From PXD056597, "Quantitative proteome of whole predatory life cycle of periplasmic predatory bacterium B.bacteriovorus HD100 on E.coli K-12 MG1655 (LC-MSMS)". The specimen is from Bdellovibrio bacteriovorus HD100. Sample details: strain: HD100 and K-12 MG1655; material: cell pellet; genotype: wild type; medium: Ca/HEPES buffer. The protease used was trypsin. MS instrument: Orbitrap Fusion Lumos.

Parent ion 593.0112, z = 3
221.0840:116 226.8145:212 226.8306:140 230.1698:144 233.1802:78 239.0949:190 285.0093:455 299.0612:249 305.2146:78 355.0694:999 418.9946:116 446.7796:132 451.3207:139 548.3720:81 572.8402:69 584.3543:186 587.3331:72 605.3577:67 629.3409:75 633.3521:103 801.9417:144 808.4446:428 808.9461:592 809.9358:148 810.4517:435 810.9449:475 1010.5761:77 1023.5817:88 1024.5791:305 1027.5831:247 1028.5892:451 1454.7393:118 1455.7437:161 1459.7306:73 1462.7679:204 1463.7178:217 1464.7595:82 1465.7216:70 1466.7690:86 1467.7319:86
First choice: [+304.2071]-AQELSHEAK[+304.2071]R [toss-up, 60%]; anything else [toss-up, 40%]
Neutral mass: 1776.012 Da
Peak identities: 305.21 [whole tag], 572.84 [y7++], 587.33 [p-NH3+++], 605.36 [a3], 633.35 [b3]